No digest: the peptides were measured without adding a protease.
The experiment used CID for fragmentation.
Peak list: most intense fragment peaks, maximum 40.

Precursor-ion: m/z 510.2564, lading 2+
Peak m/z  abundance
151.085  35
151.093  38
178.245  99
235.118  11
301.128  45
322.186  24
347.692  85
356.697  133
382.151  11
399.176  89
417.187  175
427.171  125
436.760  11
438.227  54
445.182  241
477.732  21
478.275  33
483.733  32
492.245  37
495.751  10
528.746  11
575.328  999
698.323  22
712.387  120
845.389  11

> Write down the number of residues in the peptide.
Peptide length = 9 residues.

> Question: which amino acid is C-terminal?
Arginine (R).

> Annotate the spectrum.
  235.118 int(HP)
  301.128 int(YH)
  322.186 y2
  356.697 y6 2+
  417.187 a4
  427.171 b4-H2O
  438.227 y7 2+
  445.182 b4
  478.275 y4
  575.328 y5
  698.323 b7
  712.387 y6
  845.389 b8

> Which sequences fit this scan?
GSYHPGVFR (0.99)

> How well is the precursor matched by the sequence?
From the calculated m/z, 510.2565, an error of -0.2 ppm follows.

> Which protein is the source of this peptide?
Ras GTPase-activating protein 4 (RASA4, O43374), residues 680 to 688 (shared; other genes: 1).

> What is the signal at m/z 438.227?
It is y7 2+ at m/z 438.227: the last 7 residues (YHPGVFR), charge 2+.